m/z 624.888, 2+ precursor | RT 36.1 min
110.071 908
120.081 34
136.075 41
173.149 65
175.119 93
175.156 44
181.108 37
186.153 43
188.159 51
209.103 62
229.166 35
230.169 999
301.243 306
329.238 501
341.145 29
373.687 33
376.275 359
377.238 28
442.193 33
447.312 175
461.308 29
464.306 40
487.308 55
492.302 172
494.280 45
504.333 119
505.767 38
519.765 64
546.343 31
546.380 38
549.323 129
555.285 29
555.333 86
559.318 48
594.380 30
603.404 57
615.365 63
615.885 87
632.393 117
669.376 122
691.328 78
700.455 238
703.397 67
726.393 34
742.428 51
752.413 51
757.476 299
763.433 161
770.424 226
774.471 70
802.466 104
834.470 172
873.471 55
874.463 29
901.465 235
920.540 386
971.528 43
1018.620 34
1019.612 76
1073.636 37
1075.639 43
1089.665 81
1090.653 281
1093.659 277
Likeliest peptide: (+229.16)-VYGPGVAK(+229.16)
Probability correct: 99%
Calculated mass: 1247.7644 Da | Explained intensity: 48% | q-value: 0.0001 | Order taken from the database: none
Fragment ions:
376.275 → y1
447.312 → y2
546.380 → y3
603.404 → y4
700.455 → y5
757.476 → y6
920.540 → y7
329.238 → b1
492.302 → b2
549.323 → b3
703.397 → b5
802.466 → b6
301.243 → a1
464.306 → a2
774.471 → a6
615.885 → precursor-H2O(2+)
136.075 → imm. Y
230.169 → whole tag

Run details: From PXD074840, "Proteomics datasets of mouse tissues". Species of origin: Mus musculus. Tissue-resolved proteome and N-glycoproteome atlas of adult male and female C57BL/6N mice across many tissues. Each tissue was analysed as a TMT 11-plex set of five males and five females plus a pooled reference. Experimental condition: strain: C57BL/6N; sex: male and female mixed in TMT set. Digestion was done with trypsin. Spectra from Orbitrap Exploris 240, fragmentation method HCD.